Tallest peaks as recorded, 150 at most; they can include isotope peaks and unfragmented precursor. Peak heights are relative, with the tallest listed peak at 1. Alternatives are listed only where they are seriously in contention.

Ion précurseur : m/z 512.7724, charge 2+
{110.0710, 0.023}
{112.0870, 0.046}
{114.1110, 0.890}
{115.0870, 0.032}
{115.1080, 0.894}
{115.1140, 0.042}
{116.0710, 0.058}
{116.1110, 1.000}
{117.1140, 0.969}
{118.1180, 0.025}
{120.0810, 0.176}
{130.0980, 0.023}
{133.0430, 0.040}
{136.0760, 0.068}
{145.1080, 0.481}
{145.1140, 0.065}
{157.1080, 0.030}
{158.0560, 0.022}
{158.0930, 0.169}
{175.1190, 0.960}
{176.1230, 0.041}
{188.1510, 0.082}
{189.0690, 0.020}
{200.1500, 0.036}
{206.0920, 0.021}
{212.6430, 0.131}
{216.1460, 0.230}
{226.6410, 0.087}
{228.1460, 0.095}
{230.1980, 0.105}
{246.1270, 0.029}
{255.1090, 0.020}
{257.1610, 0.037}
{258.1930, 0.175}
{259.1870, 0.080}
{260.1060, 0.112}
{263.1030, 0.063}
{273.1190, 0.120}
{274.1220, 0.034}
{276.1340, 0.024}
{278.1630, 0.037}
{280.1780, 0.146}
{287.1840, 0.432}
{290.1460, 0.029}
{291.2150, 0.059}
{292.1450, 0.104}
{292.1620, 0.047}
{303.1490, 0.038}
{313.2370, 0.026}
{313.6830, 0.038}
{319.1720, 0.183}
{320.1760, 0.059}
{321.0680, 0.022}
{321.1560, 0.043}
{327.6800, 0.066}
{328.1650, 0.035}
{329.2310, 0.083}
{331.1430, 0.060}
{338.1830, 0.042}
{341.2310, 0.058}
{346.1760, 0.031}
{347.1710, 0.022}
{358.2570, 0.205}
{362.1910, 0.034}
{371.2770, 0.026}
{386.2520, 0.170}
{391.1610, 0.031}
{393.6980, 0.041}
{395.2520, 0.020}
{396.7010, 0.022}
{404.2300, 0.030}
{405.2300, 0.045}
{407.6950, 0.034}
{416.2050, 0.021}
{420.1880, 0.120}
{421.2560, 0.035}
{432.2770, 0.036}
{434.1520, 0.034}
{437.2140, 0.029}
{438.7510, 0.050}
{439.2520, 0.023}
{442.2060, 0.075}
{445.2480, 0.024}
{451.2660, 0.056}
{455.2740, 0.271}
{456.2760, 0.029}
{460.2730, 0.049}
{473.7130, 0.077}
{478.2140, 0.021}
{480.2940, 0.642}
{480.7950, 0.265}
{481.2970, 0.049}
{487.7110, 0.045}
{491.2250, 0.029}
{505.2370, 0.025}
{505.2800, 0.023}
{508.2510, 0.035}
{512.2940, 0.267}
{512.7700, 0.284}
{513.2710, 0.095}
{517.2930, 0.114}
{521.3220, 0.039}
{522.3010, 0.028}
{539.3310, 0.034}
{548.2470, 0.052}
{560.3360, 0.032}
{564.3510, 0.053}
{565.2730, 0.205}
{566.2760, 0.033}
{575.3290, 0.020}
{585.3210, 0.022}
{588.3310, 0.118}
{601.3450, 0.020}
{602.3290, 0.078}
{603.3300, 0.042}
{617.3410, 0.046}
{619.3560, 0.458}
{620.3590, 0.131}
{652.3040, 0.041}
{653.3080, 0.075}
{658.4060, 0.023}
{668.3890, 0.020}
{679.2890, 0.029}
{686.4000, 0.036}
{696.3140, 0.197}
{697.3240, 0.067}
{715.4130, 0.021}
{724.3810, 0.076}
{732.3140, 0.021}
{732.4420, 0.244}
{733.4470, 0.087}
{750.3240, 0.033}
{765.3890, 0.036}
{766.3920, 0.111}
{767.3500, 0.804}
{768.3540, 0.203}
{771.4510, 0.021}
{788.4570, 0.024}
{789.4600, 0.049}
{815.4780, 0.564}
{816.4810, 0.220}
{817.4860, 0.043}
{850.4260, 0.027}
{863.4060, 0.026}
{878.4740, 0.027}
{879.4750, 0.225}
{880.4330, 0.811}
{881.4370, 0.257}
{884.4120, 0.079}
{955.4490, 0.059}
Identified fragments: 175.1190 is y1 +R, 290.1460 is y2 +D, 437.2140 is y3 +F, 508.2510 is y4 +A, 565.2730 is y5 +G, 696.3140 is y6 +M, 767.3500 is y7 +A, 258.1930 is b1 +(itraq4)-I, 329.2310 is b2 +A, 460.2730 is b3 +M, 517.2930 is b4 +G, 588.3310 is b5 +A, 850.4260 is b7 +FD, 157.1080 is y1-H2O, 158.0930 is y1-NH3, 273.1190 is y2-NH3, 420.1880 is y3-NH3, 491.2250 is y4-NH3, 548.2470 is y5-NH3, 679.2890 is y6-NH3, 750.3240 is y7-NH3, 230.1980 is a1, 432.2770 is a3, 560.3360 is a5, 512.7700 is precursor 2+, 260.1060 is int(AMG), 276.1340 is int(GAF), 331.1430 is int(AMGA), 391.1610 is int(GAFD), 112.0870 is imm R-NH3, 120.0810 is imm F, 145.1080 is whole tag, 114.1110 is reporter, 115.1080 is reporter, 115.1140 is reporter, 116.1110 is reporter, 117.1140 is reporter, 118.1180 is reporter iso1, 176.1230 is y1 iso1, 274.1220 is y2-NH3 iso1, 513.2710 is precursor 2+ iso1, 566.2760 is y5 iso1, 768.3540 is y7 iso1
Suggested sequence: (itraq4)-IAMGAFDR 0.99
Modifications: an iTRAQ 4-plex tag on the N-terminus | Chemical formula: C42[13C]3H73N12[15N]O12S | Precursor mass error: +0.9 ppm | Share of listed intensity explained: 48% | Cleavages seen: 7 of 7 | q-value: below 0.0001 | Taxon: Mus musculus | Measured neutral mass: 1023.530 Da | Order taken from the database: none

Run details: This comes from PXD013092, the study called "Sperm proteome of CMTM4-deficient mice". The biological material was derived from Mus musculus. Sample details: material: sperm; itraq mix: Cmtm4 knockout and wild type. The digesting enzyme was trypsin. Data acquired on Q Exactive.